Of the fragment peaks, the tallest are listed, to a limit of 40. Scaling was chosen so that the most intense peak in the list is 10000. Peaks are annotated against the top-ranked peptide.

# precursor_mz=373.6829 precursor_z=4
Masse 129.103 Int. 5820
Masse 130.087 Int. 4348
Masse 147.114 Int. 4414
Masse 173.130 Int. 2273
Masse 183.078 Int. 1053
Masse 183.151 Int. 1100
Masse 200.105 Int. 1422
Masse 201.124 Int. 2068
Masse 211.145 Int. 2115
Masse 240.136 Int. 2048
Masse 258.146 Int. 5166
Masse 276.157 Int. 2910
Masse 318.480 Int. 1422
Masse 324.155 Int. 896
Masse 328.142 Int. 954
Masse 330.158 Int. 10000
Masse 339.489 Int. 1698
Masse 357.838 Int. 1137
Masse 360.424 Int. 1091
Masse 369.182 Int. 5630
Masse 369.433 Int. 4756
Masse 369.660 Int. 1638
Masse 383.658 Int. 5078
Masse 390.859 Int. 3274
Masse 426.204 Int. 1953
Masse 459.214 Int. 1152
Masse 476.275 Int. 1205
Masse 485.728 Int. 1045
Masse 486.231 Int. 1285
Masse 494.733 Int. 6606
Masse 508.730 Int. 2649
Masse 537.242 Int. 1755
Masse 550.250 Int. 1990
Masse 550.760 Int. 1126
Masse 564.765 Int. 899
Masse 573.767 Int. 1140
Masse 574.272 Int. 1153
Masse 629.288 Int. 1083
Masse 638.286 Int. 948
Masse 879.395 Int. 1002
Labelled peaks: 147.11 (y_1 +K) | 276.16 (y_2 +E) | 476.28 (y_4 +TV) | 200.11 (b_2 +AQ) | 879.40 (b_8) | 508.73 (b_9^2 +H) | 129.10 (y_1-H2O) | 130.09 (y_1-NH3) | 258.15 (y_2-H2O) | 574.27 (y_10-NH3^2) | 183.08 (b_2-NH3) | 550.25 (b_10-H2O^2) | 369.18 (p-H2O^4) | 369.43 (p-NH3^4) | 173.13 (internal LS-CO) | 201.12 (internal LS)
First choice: AQQALSELHTVEK plus a calcium ion in place of two protons (+37.947 Da), site not determined [40%]

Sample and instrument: Proteins were cut into peptides with trypsin. The instrument in this experiment was Orbitrap Exploris 480; ions were fragmented by HCD.